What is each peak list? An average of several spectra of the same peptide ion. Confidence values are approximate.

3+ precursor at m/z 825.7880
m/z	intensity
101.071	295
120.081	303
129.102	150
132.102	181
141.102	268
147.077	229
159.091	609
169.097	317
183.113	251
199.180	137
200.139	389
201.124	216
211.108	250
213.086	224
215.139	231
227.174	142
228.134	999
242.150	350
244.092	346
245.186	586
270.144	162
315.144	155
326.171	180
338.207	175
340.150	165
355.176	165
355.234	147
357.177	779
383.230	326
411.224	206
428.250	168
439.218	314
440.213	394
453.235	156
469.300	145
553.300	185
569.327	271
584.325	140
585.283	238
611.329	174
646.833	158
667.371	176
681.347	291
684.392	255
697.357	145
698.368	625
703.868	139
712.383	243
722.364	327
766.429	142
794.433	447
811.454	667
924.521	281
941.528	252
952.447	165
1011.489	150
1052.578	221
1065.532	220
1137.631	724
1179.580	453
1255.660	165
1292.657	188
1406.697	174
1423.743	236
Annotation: 132.10 [y1+] | 245.19 [y2+] | 684.39 [y6+] | 941.53 [y8+] | 1255.66 [y10+] | 1423.74 [y12+] | 712.38 [y12++] | 228.13 [b2+] | 357.18 [b3+] | 569.33 [b5+] | 698.37 [b6+] | 811.45 [b7+] | 227.17 [y2-H2O+] | 667.37 [y6-NH3+] | 703.87 [y12-NH3++] | 211.11 [b2-NH3+] | 340.15 [b3-NH3+] | 439.22 [b4-NH3+] | 681.35 [b6-NH3+] | 794.43 [b7-NH3+] | 200.14 [a2+] | 141.10 [PA-CO internal] | 169.10 [PA internal] | 213.09 [PD internal] | 242.15 [LQ internal] | 244.09 [NE internal] | 315.14 [WQ internal] | 326.17 [PDL internal] | 355.18 [PAW internal] | 355.23 [LLQ internal] | 440.21 [PDLN internal] | 469.30 [IELL internal] | 553.30 [PDLNL internal] | 611.33 [PAWQK internal] | 101.07 [imm Q] | 159.09 [imm W]
Best match: LNEVIELLQPAWQKEPDLNLL - firm, 99%
Modifications: none
Elemental formula: C114H183N27O34
Share of listed intensity explained: 64%
Protein's organism: Escherichia coli

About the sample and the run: Taxon: Escherichia coli. Fragmentation mode: HCD.